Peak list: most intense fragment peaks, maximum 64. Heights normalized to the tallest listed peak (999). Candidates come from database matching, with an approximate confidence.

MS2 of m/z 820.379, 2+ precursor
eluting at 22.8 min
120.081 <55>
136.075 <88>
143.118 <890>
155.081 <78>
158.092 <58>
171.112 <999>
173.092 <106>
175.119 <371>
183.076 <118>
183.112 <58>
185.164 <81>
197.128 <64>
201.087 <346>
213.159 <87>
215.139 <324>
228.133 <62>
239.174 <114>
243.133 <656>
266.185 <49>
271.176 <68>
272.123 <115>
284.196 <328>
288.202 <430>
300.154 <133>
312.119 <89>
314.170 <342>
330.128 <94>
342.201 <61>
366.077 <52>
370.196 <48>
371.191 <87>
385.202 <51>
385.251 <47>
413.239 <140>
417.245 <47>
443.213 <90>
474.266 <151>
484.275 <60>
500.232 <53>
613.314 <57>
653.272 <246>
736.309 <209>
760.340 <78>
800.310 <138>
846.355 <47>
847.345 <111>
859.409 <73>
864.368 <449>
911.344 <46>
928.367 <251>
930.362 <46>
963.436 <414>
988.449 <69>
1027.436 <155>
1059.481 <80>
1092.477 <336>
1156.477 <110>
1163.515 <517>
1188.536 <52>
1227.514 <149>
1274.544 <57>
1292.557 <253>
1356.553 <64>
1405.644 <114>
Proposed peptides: not identified

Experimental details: Digestion of the proteins employed trypsin. MS2 fragmentation method: HCD.